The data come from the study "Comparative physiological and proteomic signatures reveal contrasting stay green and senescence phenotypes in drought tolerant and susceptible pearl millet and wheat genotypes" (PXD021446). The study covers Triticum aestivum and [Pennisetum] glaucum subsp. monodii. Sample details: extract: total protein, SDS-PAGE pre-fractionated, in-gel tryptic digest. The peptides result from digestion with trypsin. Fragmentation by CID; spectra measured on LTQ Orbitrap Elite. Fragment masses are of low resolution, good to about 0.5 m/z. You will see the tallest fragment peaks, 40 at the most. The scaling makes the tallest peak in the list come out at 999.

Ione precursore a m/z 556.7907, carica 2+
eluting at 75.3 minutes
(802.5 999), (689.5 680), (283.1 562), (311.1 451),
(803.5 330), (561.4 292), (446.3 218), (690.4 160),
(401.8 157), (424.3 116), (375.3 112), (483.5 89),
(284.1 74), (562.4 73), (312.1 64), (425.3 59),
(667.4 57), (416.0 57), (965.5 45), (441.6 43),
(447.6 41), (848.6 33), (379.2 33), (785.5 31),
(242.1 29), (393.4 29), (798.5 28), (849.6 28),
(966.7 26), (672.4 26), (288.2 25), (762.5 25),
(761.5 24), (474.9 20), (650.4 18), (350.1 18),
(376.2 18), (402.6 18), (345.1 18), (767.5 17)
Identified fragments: {"y2+ +LR": 288.2, "y3+ +S": 375.3, "y4+ +A": 446.3, "y5+ +D": 561.4, "y6+ +Q": 689.5, "y7+ +L": 802.5, "y7++": 401.8, "y8+ +Y": 965.5, "y8++": 483.5, "b2+ +FY": 311.1, "b3+ +L": 424.3, "b5+ +QD": 667.4, "y6-NH3+": 672.4, "y7-NH3+": 785.5, "b5-NH3+": 650.4, "a2+": 283.1, "y3+ isotope": 376.2, "y5+ isotope": 562.4, "y6+ isotope": 690.4, "y7+ isotope": 803.5, "y8+ isotope": 966.7}
Rank 1: FYLQDASLR (99%)
Monoisotopic mass: 1111.5662 Da; Precursor error: +0.6 ppm; Explained intensity: 87%; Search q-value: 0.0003; Residues whose order the peaks leave open: L8-R9